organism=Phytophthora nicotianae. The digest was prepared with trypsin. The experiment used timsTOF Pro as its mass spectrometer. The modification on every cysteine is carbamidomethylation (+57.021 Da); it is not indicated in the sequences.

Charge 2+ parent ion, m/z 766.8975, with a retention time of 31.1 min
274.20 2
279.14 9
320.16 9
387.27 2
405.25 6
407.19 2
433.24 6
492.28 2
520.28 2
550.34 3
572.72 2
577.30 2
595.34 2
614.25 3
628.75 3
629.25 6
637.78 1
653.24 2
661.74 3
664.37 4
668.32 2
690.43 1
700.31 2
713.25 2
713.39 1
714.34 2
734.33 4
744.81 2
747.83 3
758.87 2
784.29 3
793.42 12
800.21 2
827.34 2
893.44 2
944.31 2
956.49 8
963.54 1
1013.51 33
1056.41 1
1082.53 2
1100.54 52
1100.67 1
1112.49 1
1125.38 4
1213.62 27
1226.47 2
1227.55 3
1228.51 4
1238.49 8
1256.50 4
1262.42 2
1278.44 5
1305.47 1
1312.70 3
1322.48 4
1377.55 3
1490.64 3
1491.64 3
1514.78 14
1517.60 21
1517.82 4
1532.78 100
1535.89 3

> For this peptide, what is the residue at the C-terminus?
Arginine (R)

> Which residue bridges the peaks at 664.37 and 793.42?
The gap comes to 129.05. The residue that fits is glutamate (E), residue mass 129.04.

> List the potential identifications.
YGVISGYENYIVR (confidence 99%)

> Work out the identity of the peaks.
- b3+, 320.16
- y3+, 387.27
- a4+, 405.25
- b4+, 433.24
- b5+, 520.28
- y4+, 550.34
- b6+, 577.30
- y5+, 664.37
- y6+, 793.42
- y7+, 956.49
- y8+, 1013.51
- y9-H2O+, 1082.53
- y9+, 1100.54
- y10+, 1213.62
- y11+, 1312.70
- prec+, 1532.78

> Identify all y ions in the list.
y3, y4, y5, y6, y7, y8, y9, y10 and y11.

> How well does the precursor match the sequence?
The computed m/z is 766.8908; the error is therefore +8.7 ppm.

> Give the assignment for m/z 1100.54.
m/z 1100.54: y9+, the last 9 residues (SGYENYIVR), charge 1+.